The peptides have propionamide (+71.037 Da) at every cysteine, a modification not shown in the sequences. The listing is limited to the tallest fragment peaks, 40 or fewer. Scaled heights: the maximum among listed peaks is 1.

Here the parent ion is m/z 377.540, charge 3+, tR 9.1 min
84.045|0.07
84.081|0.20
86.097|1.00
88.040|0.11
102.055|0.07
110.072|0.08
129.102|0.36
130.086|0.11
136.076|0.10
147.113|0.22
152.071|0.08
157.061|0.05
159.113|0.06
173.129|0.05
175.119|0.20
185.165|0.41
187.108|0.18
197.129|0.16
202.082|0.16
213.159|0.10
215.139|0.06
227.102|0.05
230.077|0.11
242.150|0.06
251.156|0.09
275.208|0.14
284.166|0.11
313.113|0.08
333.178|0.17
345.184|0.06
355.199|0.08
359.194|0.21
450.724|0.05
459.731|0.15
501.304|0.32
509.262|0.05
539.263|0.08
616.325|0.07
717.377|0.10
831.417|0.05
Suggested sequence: IVSNTDPEKK - near certain
Modified residues: none
Theoretical neutral mass: 1129.5979 Da
Backbone bonds with an ion: 8 of 9
Protein's organism: Bos taurus
Neutral mass: 1129.598 Da
Fragment matches:
mz,ion
84.045,E-H2O immonium
84.081,K-NH3 immonium
86.097,L/I immonium
88.040,D immonium
102.055,E immonium
129.102,y1-H2O
130.086,y1-NH3
147.113,y1
159.113,internal VS-CO
185.165,a2
187.108,internal VS
202.082,internal SN
213.159,b2
227.102,internal PE
242.150,y4-H2O++
251.156,y4++
275.208,y2
355.199,internal PEK
359.194,y6++
450.724,y8-H2O++
459.731,y8++
501.304,y4
509.262,y9++
616.325,y5
717.377,y6
831.417,y7

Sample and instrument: Taxon: Bos taurus. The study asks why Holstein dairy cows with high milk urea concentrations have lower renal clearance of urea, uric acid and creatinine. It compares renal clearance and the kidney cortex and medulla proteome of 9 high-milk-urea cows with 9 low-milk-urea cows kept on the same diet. Recorded for this sample: strain: German Holstein; material: kidney cortex and medulla; medium: total mixed ration, 15% crude protein. Digestion was done with trypsin. The peptides were measured on Q Exactive HF.